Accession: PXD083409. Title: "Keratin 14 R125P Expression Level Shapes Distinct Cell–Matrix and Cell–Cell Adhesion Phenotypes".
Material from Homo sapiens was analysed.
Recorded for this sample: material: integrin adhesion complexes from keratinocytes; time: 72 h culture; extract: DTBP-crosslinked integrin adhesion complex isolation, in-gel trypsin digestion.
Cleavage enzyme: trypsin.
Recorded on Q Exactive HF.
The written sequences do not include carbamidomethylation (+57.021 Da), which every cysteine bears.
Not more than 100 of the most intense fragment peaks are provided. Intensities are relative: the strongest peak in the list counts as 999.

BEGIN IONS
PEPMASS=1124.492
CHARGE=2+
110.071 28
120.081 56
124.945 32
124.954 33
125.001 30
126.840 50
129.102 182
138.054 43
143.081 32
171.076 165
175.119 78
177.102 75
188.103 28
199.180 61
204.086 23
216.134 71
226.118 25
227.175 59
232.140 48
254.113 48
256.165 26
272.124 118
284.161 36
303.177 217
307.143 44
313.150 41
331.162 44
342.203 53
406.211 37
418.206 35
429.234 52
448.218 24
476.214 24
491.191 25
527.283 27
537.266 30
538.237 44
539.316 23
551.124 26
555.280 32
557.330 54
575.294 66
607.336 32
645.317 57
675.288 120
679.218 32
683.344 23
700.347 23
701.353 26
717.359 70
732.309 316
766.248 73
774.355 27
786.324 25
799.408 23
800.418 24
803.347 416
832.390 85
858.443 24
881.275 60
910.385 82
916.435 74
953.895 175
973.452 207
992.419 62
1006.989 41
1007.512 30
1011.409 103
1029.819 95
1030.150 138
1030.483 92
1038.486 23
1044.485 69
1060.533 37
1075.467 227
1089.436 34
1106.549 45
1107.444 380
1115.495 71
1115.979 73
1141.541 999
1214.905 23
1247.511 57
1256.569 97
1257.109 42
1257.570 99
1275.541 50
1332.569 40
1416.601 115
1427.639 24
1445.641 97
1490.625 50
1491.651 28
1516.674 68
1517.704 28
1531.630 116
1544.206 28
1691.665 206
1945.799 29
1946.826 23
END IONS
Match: LLDSKCDCDPAGIAGPCDAGR
Estimated confidence: very high, 99%
Next best: none in contention
Matched intensity: 65%
Bonds covered: 18 of 20
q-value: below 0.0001
Protein match: Laminin subunit gamma-2 (LAMC2, Q13753)
Position in protein: 134-154
Organism: Homo sapiens
Order not fixed by the main ion series: P16-C17
Identified fragments:
175.119  y1+
199.180  a2+
216.134  int(SK)
226.118  int(PAG)
227.175  b2+
232.140  y2+
303.177  y3+
313.150  int(DSK-H2O)
331.162  int(DSK)
342.203  b3+
418.206  y4+
429.234  b4+
491.191  int(DSKC)
539.316  b5-H2O+
551.124  int(CDCD)
557.330  b5+
675.288  y6+
717.359  b6+
732.309  y7+
786.324  y8-NH3+
803.347  y8+
832.390  b7+
910.385  y17++
916.435  y9+
953.895  y18++
973.452  y10+
992.419  b8+
1011.409  y19++
1044.485  y11+
1089.436  b9-H2O+
1107.444  b9+
1115.495  prec-H2O++
1115.979  prec-NH3++
1141.541  y12+
1256.569  y13+
1257.570  y13+ isotope
1275.541  b11+
1416.601  y14+
1427.639  b13-H2O+
1445.641  b13+
1516.674  b14+
1531.630  y15+
1691.665  y16+
1945.799  b18+